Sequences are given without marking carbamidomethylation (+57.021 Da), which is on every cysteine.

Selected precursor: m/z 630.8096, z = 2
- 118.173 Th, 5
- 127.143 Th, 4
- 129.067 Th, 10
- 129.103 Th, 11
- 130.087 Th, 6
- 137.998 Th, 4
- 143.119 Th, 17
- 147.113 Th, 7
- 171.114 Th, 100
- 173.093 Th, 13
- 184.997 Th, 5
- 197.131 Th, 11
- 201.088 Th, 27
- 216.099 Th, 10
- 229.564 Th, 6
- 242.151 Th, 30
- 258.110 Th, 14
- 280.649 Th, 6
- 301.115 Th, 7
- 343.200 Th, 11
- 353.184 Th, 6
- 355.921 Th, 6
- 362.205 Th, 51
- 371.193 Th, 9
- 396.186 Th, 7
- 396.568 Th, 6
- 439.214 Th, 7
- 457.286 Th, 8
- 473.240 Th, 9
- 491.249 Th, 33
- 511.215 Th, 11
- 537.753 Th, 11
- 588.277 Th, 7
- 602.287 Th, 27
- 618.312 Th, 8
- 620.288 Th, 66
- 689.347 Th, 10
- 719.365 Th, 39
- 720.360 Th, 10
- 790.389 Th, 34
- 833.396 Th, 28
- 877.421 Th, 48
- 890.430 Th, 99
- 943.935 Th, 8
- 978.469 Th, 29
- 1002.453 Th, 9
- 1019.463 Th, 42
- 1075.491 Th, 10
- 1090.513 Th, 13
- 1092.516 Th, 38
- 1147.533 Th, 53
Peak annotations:
- 129.067: internal-GA
- 129.103: y1-H2O
- 130.087: y1-NH3
- 143.119: a2
- 147.113: y1
- 171.114: b2
- 173.093: internal-AE-CO
- 201.088: internal-AE
- 216.099: internal-SQ
- 242.151: b3
- 258.110: internal-GAE
- 301.115: internal-EGN
- 343.200: a4
- 353.184: b4-H2O
- 362.205: y3
- 371.193: b4
- 473.240: y4-H2O
- 491.249: y4
- 602.287: y5-H2O
- 620.288: y5
- 719.365: y6
- 833.396: y7
- 890.430: y8
- 1002.453: y9-NH3
- 1019.463: y9
- 1090.513: y10
- 1147.533: y11
Peptide: LGAEGNVEESQK
Confidence: 0.99
Modified residues: none
Error: +4.2 ppm
Cleavages seen: 10 of 11
Protein: Putative RNA-binding protein Luc7-like 2 (LUC7L2, Q9Y383)
Precursor neutral mass: 1259.605 Da

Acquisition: Species of origin: Homo sapiens. The technique used to fragment the peptides was HCD.